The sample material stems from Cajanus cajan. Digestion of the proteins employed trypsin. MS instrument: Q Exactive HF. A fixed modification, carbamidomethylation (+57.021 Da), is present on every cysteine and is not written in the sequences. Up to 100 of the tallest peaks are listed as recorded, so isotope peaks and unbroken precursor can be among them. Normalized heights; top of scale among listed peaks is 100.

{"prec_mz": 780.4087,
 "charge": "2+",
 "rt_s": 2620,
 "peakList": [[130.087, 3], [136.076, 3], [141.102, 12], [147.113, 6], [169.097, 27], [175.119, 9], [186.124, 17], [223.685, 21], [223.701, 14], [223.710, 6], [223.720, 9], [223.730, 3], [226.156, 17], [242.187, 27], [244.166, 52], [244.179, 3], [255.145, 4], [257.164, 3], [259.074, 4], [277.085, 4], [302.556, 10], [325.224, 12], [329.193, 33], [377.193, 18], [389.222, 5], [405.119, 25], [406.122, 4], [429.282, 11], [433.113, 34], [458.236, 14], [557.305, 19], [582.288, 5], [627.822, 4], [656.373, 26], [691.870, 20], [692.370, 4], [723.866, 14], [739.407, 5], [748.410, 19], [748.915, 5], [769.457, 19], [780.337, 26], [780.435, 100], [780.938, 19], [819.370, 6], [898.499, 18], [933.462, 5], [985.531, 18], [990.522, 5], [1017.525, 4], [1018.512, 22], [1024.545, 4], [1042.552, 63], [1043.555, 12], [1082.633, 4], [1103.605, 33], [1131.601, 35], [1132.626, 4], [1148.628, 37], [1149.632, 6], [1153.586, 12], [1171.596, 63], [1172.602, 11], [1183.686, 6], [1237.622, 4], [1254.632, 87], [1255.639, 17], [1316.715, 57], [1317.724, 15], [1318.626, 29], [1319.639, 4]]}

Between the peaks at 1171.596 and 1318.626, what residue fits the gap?
The gap amounts to 147.030; the matching residue is methionine (M) with oxidation at residue mass 147.035.

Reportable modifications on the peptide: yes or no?
Yes, specifically oxidation on M3.

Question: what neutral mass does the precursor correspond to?
The calculation (m/z − 1.00728) × 2 returns 1558.803 Da.

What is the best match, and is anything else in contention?
LKM[Oxidation]EGSEIVVEGPR
Assignment confidence: firm, 99%

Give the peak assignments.
| m/z | ion |
|---|---|
| 1254.632 | y12-CH4SO |
| 1042.552 | y10 |
| 1171.596 | y11 |
| 329.193 | y3 |
| 1318.626 | y12 |
| 242.187 | b2 |
| 656.373 | y6 |
| 691.870 | y13-CH4SO++ |
| 769.457 | y7 |
| 748.410 | p-CH4SO++ |
| 557.305 | y5 |
| 985.531 | y9 |
| 898.499 | y8 |
| 1255.639 | y12-CH4SO isotope |
| 723.866 | y13++ |
| 458.236 | y4 |
| 1043.555 | y10 isotope |
| 325.224 | b3-CH4SO |
| 1153.586 | y11-H2O |
| 1172.602 | y11 isotope |
| 175.119 | y1 |
| 389.222 | b3 |
| 748.915 | p-CH4SO++ isotope |
| 1319.639 | y12 isotope |
| 1024.545 | y10-H2O |
| 692.370 | y13-CH4SO++ isotope |
| 255.145 | y2-NH3 |

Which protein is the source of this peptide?
PGR5-like protein 1A, chloroplastic (KK1_002704, A0A151SNV3), residues 169 to 182.

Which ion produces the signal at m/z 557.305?
m/z 557.305 is labelled y5, which refers to the last 5 residues (VEGPR), charge 1+.

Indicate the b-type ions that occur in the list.
b2 and b3.